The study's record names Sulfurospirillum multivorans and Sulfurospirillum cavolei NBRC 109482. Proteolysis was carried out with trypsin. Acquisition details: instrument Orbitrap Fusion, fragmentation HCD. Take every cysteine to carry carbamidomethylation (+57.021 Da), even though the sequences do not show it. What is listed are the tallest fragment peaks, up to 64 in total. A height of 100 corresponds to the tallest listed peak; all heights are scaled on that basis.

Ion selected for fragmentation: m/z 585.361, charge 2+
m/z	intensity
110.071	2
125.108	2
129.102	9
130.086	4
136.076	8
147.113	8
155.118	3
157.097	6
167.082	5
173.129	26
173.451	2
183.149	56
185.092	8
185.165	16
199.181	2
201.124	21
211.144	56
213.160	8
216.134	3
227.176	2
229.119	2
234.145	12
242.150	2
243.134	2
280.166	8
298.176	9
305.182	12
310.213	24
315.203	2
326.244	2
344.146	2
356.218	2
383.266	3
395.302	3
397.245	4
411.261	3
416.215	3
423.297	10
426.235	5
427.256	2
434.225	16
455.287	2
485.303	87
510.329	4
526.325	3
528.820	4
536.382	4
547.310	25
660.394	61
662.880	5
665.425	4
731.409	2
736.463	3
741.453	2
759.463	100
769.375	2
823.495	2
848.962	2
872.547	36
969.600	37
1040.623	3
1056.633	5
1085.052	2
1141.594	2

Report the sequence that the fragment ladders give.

In neutral form, the 2+ precursor at m/z 585.361 has a mass of 1168.707 Da.

y series (read from the C-terminus; start 19.018, water plus a proton):
y1 147.113: +128.095 = K
y2 234.145: +87.032 = S
y3 305.182: +71.037 = A
y4 434.225: +129.043 = E
y5 547.310: +113.085 = L/I
y6 660.394: +113.084 = L/I
y7 759.463: +99.069 = V
y8 872.547: +113.084 = L/I
y9 969.600: +97.053 = P
y10 1056.633: +87.033 = S
Delta mass, final y ion to intact peptide (MH+): 113.08 = L/I

b series, read from the N-terminus, beginning at a proton (1.007):
b2 201.124: +200.117 = maybe L/I + S, or T + V; order not shown
b3 298.176: +97.052 = P
b4 411.261: +113.085 = L/I
b5 510.329: +99.068 = V

Answer: the peptide is LSPLVLIEASK, with calculated mass 1168.707 Da. The masses do not tell L from I, so that choice is not read from the ladders.

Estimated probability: 0.99
Marked peaks: y1-H2O = 129.102; y1-NH3 = 130.086; y1 = 147.113; int SP-CO = 157.097; int SP-H2O = 167.082; a2 = 173.129; int PL-CO = 183.149; int SP = 185.092; int LV-CO = 185.165; int LI-CO = 199.181; b2 = 201.124; int PL = 211.144; int LV = 213.160; y2-H2O = 216.134; int LI = 227.176; y2 = 234.145; int IE = 243.134; b3-H2O = 280.166; b3 = 298.176; y3 = 305.182; int PLV = 310.213; int LVL = 326.244; int LIE = 356.218; a4 = 383.266; int SPLV = 397.245; b4 = 411.261; y4-H2O = 416.215; int PLVL = 423.297; int LIEA = 427.256; y4 = 434.225; int VLIE = 455.287; y9²⁺ = 485.303; b5 = 510.329; y10²⁺ = 528.820; int PLVLI = 536.382; y5 = 547.310; y6 = 660.394; int PLVLIE = 665.425; y7-H2O = 741.453; y7 = 759.463; y8 = 872.547; y9 = 969.600; y10 = 1056.633